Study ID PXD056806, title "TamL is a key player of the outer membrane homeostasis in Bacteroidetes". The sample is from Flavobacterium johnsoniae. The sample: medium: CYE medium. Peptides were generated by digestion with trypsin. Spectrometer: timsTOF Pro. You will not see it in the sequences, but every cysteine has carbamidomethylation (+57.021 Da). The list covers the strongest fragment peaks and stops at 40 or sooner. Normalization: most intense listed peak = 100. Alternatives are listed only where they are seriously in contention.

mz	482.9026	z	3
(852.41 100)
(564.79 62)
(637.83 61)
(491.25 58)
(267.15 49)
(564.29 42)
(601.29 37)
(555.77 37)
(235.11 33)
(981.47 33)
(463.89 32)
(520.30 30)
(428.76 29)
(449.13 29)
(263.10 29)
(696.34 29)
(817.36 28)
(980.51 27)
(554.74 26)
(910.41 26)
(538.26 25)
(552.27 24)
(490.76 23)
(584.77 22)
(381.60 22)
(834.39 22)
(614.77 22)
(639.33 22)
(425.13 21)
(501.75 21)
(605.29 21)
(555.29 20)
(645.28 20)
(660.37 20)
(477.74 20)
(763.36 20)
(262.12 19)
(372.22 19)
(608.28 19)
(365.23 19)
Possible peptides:
#1 GDFFKDKEDFAK (confidence 90%)
Modifications: none | Mass error: +2.3 ppm | Intensity explained: 27% | Bonds covered: 5 of 11 | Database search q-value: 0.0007 | Precursor neutral mass: 1445.686 Da
Ion assignments: y(7) 852.41; y(10)++ 637.83; y(9)++ 564.29; y(11)+++ 463.89; y(8) 980.51; int DFFK 538.26; y(8)++ 490.76; int KDK 372.22